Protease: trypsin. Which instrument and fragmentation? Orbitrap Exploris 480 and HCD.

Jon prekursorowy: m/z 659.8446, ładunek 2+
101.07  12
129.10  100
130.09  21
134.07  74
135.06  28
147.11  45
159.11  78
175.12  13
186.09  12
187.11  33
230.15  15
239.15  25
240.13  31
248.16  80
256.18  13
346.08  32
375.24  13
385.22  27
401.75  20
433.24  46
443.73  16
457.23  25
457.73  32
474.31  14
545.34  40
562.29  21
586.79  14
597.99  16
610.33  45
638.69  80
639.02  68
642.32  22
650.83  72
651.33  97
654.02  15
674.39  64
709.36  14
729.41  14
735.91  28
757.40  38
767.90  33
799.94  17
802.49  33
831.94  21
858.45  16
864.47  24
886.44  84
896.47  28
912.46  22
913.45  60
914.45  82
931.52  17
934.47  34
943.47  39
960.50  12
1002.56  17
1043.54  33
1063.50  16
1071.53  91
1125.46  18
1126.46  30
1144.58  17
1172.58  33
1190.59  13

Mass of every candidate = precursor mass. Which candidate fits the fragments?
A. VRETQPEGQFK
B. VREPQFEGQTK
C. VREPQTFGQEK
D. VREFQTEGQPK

B, which is VREPQFEGQTK. The matched b and y ions number 7 for A, 16 for B, 11 for C and 7 for D.

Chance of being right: 99%
Fragment ions: y_1 = 147.11, y_2 = 248.16, y_4 = 433.24, y_5 = 562.29, y_6 = 709.36, y_8 = 934.47, b_2 = 256.18, b_3 = 385.22, b_5 = 610.33, b_6 = 757.40, b_7 = 886.44, b_7^2 = 443.73, b_8 = 943.47, b_9 = 1071.53, b_10 = 1172.58, b_10^2 = 586.79, y_1-H2O = 129.10, y_1-NH3 = 130.09, y_2-H2O = 230.15, b_2-NH3 = 239.15, a_6 = 729.41, a_7 = 858.45, a_9 = 1043.54, a_10 = 1144.58, p-H2O^2 = 650.83, p-NH3^2 = 651.33, imm(Q) = 101.07
Apparently also in the isolation window: SVEKGKM[Oxidation]EAAEKEAVLSR, 3+, precursor 660.02. Ions: y_1 = 175.12, b_2 = 187.11, y_3 = 375.24, y_4 = 474.31, y_5 = 545.34, y_6 = 674.39, y_7 = 802.49, y_8 = 931.52, y_9 = 1002.56